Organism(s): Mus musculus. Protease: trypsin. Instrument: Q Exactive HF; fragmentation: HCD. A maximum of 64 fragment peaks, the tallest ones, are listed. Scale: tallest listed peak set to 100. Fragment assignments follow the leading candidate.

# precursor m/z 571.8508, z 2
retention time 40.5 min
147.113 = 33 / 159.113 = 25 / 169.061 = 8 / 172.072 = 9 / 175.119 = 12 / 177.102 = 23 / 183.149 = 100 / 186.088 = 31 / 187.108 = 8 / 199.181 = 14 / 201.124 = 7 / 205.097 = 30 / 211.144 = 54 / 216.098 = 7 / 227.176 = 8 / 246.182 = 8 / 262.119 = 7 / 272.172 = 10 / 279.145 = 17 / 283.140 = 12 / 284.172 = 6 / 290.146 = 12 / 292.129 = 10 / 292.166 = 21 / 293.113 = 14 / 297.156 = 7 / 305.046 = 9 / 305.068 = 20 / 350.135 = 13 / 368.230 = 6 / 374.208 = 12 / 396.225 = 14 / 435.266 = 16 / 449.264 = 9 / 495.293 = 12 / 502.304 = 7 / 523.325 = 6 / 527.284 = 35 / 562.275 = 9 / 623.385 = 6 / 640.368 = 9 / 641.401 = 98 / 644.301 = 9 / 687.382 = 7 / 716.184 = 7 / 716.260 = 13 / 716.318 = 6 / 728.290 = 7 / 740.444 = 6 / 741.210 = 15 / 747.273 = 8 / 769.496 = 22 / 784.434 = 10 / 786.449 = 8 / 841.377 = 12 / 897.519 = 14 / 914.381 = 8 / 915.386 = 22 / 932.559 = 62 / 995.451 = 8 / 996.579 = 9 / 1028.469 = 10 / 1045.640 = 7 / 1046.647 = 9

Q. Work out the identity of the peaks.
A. y1+ at 147.113 | a2+ at 183.149 | GQ internal at 186.088 | b2+ at 211.144 | y2+ at 246.182 | PGQ internal at 283.140 | YK internal at 292.166 | b3+ at 374.208 | PGQI internal at 396.225 | b8++ at 449.264 | PGQIV internal at 495.293 | b4+ at 502.304 | y9++ at 523.325 | y6+ at 641.401 | y7+ at 769.496 | b7+ at 784.434 | b8+ at 897.519 | y8+ at 932.559 | y9+ at 1045.640 | y9+ isotope at 1046.647

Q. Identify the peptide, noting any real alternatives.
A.
* PIYKPGQIVK (confidence 0.99)

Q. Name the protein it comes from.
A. Pregnancy zone protein (Pzp, Q61838), residues 134 to 143 (shared; other genes: 1).

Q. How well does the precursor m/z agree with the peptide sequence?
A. Compared with the calculated m/z (571.8502), the error amounts to +1.0 ppm.

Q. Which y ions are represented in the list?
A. y1, y2, y6, y7, y8 and y9.

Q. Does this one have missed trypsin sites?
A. None were missed.